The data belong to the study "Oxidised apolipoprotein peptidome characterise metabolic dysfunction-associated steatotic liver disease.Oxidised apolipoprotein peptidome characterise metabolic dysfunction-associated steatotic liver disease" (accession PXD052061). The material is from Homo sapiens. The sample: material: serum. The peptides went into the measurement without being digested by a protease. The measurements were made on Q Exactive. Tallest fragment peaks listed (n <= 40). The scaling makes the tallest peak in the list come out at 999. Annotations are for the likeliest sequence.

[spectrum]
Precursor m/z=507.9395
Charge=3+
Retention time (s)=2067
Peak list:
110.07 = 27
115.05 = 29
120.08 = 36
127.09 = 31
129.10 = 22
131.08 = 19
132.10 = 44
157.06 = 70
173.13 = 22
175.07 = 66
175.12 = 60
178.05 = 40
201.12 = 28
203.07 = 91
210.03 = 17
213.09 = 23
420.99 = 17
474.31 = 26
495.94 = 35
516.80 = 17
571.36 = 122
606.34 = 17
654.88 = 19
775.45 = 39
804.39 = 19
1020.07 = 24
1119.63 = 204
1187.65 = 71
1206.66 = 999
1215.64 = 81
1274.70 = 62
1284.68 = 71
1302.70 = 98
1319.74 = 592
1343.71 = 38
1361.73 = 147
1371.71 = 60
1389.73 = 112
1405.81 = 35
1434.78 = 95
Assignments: y(1) +R 175.12, y(4) +SVL 474.31, y(5) +P 571.36, y(7) +GF 775.45, y(9) 2+ +TR 516.80, y(10) +S 1119.63, y(11) +S 1206.66, y(12) +I 1319.74, y(13) +D 1434.78, b(2) +SD 203.07, b(8) 804.39, a(2) 175.07, internal IS-CO 173.13, internal IS 201.12, imm. F 120.08
Assignment: SDISSTRGFPSVLR (prob. 0.99)
Modified residues: none
Chemical formula: C65H108N20O22
Monoisotopic mass: 1520.7947 Da
Bonds covered: 10 of 13
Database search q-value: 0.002
From protein: Immunoglobulin heavy constant mu (IGHM, P01871)
Position in protein: 48-61
Order taken from the database: T6-R7, S11-L13